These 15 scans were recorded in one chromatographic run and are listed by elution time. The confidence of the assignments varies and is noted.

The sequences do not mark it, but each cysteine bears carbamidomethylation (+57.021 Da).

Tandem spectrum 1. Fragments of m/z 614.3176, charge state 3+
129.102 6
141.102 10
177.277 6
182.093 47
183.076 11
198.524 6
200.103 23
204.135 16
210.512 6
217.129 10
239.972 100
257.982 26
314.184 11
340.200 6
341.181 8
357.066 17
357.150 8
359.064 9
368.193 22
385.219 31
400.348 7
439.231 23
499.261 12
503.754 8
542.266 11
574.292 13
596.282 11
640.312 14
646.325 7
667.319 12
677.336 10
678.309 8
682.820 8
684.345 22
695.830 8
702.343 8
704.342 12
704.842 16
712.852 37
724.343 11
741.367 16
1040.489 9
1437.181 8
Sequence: no confident match

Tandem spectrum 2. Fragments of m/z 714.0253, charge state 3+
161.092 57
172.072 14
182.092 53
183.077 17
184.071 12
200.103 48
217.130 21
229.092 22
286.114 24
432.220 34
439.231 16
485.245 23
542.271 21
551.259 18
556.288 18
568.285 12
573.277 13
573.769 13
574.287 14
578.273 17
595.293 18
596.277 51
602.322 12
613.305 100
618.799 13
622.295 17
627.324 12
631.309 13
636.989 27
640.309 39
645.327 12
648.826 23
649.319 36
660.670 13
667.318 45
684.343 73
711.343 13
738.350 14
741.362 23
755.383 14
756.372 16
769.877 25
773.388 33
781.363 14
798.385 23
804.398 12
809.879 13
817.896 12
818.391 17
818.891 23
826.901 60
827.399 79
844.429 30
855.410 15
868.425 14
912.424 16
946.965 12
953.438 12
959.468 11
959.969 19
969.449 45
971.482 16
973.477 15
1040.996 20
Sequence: unknown

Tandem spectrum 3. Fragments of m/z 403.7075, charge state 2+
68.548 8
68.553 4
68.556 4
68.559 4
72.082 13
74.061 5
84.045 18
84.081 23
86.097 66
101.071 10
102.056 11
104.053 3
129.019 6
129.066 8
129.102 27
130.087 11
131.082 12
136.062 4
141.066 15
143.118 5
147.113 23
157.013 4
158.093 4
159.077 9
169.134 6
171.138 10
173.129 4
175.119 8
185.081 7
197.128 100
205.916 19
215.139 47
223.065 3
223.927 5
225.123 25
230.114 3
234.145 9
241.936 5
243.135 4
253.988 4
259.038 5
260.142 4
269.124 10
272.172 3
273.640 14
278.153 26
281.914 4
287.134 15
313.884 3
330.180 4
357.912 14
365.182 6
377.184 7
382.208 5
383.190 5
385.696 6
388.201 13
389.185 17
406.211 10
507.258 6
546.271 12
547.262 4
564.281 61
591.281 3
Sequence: ELGTQMK (95%)
Fragment ions: {"147.113": "y1", "278.153": "y2", "406.211": "y3", "507.258": "y4", "564.281": "y5", "243.135": "b2", "129.102": "y1-H2O", "130.087": "y1-NH3", "260.142": "y2-H2O", "388.201": "y3-H2O", "389.185": "y3-NH3", "546.271": "y5-H2O", "273.640": "y5-H2O^2", "330.180": "y6-H2O^2", "225.123": "b2-H2O", "383.190": "b4-H2O", "102.056": "a1", "215.139": "a2", "131.082": "internal-GT-CO", "141.066": "internal-GT-H2O", "159.077": "internal-GT", "230.114": "internal-TQ", "269.124": "internal-GTQ-H2O", "287.134": "internal-GTQ", "74.061": "imm(T)", "84.045": "imm(E-H2O)", "84.081": "imm(K-NH3)", "86.097": "imm(L/I)", "101.071": "imm(Q)", "104.053": "imm(M)"}

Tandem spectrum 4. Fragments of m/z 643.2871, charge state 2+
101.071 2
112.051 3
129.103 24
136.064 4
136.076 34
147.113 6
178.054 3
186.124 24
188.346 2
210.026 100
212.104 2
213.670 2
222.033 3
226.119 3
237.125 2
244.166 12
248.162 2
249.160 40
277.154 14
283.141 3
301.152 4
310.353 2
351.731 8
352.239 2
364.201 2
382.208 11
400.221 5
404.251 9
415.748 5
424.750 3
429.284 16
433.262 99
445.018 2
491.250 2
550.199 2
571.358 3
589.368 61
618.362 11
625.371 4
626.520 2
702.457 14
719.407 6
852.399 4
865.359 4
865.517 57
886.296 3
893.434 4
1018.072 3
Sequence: no reliable match

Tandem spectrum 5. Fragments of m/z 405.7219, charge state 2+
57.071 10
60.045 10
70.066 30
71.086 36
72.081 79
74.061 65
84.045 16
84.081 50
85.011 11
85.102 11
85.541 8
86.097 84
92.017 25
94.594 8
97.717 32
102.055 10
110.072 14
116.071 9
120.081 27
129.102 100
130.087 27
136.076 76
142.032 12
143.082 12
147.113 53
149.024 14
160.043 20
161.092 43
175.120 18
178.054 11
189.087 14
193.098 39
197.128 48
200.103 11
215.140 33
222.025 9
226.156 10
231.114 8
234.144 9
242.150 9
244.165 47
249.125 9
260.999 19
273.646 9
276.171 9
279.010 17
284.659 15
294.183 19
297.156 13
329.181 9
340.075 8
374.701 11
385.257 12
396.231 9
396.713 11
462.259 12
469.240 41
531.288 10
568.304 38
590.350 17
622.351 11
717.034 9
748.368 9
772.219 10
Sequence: unidentified

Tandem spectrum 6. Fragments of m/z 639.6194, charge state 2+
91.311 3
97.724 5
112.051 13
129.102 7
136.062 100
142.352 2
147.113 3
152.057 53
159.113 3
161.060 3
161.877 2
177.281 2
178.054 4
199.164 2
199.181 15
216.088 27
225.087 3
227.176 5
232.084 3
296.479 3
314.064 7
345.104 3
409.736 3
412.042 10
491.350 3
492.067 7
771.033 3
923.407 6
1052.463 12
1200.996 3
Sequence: unknown

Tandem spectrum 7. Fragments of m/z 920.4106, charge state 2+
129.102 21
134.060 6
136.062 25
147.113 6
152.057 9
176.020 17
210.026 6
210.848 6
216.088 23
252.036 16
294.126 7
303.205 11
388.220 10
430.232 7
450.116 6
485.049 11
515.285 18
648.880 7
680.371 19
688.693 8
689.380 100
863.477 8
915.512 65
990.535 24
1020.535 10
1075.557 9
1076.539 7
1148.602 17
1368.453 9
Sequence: none found

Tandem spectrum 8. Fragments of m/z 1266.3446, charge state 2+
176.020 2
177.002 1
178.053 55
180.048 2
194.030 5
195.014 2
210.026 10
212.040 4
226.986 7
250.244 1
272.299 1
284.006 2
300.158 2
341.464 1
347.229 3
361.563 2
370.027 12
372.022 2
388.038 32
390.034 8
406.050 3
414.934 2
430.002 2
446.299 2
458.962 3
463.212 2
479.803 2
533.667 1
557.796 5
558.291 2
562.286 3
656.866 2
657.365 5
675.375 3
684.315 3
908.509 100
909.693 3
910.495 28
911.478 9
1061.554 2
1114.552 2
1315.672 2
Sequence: unidentified

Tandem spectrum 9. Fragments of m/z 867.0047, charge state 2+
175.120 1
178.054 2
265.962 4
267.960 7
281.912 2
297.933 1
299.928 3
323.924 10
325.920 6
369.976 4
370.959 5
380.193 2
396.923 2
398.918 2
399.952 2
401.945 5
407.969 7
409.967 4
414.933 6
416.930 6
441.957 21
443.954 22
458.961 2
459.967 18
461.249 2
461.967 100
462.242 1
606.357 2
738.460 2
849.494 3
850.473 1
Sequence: (+42.01)-MLQDIVYKVLLSIR (25%)
Fragment ions: {"175.120": "y1"}

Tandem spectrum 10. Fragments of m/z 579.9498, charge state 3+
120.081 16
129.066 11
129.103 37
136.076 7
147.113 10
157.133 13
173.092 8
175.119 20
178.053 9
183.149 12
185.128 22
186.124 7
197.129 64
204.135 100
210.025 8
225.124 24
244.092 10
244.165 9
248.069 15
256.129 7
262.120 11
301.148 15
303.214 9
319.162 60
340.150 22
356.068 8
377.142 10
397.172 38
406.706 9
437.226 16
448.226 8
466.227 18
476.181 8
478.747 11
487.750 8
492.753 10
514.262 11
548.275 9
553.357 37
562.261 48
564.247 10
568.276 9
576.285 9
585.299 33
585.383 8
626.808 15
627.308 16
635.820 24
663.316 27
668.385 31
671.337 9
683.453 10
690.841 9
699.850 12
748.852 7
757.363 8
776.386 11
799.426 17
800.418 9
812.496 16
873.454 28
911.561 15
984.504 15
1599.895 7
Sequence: unassigned

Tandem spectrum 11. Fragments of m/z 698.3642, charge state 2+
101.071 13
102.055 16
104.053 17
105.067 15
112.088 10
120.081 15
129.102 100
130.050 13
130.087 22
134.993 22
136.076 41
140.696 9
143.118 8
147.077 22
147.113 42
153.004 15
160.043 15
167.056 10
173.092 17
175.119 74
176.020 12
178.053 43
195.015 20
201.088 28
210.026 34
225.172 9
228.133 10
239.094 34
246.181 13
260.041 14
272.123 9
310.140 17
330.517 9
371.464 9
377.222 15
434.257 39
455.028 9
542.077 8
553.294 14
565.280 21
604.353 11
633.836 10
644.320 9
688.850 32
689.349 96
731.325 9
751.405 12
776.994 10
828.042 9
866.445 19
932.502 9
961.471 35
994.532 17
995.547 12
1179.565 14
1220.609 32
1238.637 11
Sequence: unassigned

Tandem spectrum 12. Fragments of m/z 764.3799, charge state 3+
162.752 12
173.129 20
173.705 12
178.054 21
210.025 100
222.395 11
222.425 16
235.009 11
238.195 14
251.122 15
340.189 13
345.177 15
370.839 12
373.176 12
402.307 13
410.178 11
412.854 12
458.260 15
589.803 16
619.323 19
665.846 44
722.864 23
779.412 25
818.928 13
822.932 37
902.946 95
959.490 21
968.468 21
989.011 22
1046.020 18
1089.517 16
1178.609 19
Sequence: none found

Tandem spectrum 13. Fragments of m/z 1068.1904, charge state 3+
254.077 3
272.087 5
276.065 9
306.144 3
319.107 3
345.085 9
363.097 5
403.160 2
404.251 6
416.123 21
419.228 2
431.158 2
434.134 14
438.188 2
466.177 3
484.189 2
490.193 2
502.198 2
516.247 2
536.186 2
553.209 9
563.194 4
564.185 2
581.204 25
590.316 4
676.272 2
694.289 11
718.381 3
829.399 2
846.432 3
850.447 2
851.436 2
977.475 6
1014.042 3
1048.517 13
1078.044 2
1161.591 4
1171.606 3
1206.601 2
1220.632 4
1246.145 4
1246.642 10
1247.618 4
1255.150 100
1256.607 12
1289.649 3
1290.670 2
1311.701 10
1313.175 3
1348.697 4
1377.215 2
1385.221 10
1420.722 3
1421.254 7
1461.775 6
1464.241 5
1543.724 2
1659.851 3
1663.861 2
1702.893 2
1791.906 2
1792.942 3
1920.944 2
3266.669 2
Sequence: unassigned

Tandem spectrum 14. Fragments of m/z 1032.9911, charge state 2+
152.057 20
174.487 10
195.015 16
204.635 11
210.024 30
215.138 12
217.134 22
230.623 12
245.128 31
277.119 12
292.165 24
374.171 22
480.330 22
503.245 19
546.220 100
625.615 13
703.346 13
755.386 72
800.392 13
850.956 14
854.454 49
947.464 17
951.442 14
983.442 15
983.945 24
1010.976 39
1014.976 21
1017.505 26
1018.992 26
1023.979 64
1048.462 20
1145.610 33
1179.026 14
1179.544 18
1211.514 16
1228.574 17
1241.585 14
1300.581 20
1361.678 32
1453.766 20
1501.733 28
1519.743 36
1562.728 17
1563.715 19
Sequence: not identified

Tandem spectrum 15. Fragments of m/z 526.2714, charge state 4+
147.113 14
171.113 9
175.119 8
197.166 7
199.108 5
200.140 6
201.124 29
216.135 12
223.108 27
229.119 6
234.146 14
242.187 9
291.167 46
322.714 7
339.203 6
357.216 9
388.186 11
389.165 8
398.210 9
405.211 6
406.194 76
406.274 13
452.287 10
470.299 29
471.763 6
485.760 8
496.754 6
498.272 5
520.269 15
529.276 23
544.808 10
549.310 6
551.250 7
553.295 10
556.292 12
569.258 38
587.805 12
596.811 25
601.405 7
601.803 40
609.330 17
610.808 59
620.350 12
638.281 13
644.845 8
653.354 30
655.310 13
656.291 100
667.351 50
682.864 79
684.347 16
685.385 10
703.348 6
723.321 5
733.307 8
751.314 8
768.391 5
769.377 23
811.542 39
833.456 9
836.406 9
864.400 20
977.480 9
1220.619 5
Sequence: no peptide assigned

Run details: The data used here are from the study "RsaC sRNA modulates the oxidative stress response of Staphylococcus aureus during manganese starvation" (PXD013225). The sample is from Staphylococcus aureus. Sample conditions: material: cytoplasmic proteins; method: label-free nanoLC-MS/MS. Digest: trypsin.